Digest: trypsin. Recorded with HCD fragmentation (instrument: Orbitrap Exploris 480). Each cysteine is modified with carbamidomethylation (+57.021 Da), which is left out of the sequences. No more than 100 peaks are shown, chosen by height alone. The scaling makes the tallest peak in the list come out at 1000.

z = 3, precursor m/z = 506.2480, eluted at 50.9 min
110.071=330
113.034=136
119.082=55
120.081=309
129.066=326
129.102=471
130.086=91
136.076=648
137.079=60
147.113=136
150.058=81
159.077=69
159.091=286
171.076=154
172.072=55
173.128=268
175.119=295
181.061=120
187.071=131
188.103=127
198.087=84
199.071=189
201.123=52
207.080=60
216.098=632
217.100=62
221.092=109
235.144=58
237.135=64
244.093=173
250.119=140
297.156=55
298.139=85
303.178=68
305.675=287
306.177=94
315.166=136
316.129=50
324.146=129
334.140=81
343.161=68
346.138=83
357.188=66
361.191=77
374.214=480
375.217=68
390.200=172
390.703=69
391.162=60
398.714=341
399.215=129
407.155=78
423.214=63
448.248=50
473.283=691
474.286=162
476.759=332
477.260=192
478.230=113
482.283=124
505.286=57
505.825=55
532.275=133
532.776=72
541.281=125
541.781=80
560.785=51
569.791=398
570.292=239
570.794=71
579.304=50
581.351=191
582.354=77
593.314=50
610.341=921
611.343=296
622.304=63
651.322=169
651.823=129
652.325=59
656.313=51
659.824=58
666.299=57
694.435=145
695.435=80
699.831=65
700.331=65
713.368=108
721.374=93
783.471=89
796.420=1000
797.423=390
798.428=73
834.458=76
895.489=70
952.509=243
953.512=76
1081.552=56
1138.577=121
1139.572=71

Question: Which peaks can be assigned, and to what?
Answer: y1 +R 175.119, y2 +Q 303.178, y3 +A 374.214, y4 +V 473.283, y5 +H 610.341, y5++ 305.675, y6 +W 796.420, y6++ 398.714, y7 +V 895.489, y7++ 448.248, y8 +G 952.509, y8++ 476.759, y9 +E 1081.552, y9++ 541.281, y10 +G 1138.577, y10++ 569.791, y11++ +Y 651.322, b2 +TN 216.098, y3-NH3 357.188, y5-NH3 593.314, y6-NH3++ 390.200, y9-H2O++ 532.275, y10-H2O++ 560.785, y12-NH3++ 699.831, b2-H2O 198.087, b2-NH3 199.071, a2 188.103, internal GE-CO 159.077, internal GE 187.071, internal YG 221.092, internal HV 237.135, internal GEG 244.093, internal WH 324.146, internal GEGV 343.161, internal YGEG 407.155, internal VWH 423.214, immonium H 110.071, immonium Y 136.076, immonium W 159.091, immonium Y isotope 137.079, b2 isotope 217.100, y5++ isotope 306.177, y3 isotope 375.217, y6-NH3++ isotope 390.703, y6++ isotope 399.215, y4 isotope 474.286, y8++ isotope 477.260, y9-H2O++ isotope 532.776, y9++ isotope 541.781, y10++ isotope 570.292, y10++ 2nd isotope 570.794, y5 isotope 611.343, y11++ isotope 651.823, y11++ 2nd isotope 652.325, y12-NH3++ isotope 700.331, y6 isotope 797.423, y6 2nd isotope 798.428, y8 isotope 953.512, y10 isotope 1139.572

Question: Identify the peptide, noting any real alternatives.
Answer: TNYGEGVWHVAQR - 99%

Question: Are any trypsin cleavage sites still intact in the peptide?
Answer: None present.